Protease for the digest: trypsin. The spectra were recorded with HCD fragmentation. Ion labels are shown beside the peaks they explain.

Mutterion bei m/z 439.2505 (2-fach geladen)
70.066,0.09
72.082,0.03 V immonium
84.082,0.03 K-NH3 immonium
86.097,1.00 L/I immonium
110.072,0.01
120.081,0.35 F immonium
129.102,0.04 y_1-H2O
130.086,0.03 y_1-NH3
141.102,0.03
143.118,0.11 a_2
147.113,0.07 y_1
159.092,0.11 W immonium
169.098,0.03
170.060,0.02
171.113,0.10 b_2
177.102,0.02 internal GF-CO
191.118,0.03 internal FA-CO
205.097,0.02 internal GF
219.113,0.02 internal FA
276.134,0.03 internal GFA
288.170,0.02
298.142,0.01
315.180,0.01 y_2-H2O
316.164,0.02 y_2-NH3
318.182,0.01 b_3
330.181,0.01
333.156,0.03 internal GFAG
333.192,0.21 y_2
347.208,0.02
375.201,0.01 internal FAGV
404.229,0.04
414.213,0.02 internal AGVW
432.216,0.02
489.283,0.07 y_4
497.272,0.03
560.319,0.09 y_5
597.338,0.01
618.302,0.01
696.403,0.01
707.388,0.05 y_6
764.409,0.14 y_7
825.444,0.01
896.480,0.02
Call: LGFAGVWK
Estimated confidence: 0.99
Not ruled out: none
Modified residues: none
Formula: C44H64N10O9
Calculated monoisotopic mass: 876.4858 Da
Matched intensity: 87%
Bond coverage: 6 of 7
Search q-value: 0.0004
Precursor neutral mass: 876.486 Da